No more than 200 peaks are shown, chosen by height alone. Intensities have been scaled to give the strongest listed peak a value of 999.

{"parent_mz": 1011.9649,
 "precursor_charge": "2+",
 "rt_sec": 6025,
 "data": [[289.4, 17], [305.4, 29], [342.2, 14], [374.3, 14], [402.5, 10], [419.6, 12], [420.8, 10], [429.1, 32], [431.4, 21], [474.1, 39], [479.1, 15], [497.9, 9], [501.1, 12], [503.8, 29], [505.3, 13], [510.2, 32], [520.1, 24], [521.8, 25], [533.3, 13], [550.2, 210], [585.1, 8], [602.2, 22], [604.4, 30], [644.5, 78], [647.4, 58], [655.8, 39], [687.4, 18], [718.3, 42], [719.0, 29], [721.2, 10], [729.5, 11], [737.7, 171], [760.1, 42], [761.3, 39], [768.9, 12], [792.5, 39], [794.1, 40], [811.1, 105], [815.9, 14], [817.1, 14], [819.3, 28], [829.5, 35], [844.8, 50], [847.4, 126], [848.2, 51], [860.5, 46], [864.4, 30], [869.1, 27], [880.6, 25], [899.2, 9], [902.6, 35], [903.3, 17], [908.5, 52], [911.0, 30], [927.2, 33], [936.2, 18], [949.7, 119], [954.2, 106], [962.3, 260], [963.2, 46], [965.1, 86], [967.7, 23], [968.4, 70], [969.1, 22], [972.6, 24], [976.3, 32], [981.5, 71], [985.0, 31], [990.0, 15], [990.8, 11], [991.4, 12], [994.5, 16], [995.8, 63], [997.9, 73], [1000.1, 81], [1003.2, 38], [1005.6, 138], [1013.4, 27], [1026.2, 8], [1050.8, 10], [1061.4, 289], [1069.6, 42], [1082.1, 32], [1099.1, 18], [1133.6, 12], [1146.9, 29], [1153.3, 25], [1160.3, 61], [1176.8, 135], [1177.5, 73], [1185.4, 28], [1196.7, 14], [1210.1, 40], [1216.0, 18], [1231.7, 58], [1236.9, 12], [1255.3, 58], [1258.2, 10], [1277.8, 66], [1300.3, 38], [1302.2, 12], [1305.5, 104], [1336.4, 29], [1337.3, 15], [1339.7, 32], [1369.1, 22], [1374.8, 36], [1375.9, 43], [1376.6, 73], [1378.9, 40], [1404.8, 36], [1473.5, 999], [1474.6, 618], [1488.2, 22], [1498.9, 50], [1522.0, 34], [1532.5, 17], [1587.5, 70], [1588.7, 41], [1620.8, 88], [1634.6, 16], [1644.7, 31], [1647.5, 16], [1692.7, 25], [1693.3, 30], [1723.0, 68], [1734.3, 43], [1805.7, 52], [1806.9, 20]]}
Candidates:
1) MAEAFPAEDPGDAADVFAAK (99%)
PTMs: none | Formula: C89H131N21O31S | Bond coverage: 9 of 19 | Source protein: Zinc ribbon domain-containing protein (CPZ25_006465, A0A4P9C6N6) | Residues: 33-52
Explained peaks:
m/z 550.2: b(5)
m/z 647.4: b(6)
m/z 718.3: b(7)
m/z 737.7: y(15)++
m/z 792.5: y(8)
m/z 811.1: y(16)++
m/z 819.3: a(8)
m/z 847.4: b(8)
m/z 962.3: b(9)
m/z 963.2: b(9) iso1
m/z 1061.4: y(11)
m/z 1305.5: y(13)
m/z 1376.6: y(14)
m/z 1473.5: y(15)
m/z 1474.6: y(15) iso1
m/z 1587.5: b(16)
m/z 1620.8: y(16)
m/z 1805.7: b(18)
m/z 1806.9: b(18) iso1

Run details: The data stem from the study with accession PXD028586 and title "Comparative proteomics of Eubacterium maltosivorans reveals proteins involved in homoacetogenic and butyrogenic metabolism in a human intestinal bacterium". The sample originates from Eubacterium maltosivorans. Experimental condition: material: cells; time: late exponential phase. The enzyme used for digestion was trypsin. How were the spectra acquired? On LTQ Orbitrap, using CID. MS2 resolution: low (0.5 m/z tolerance).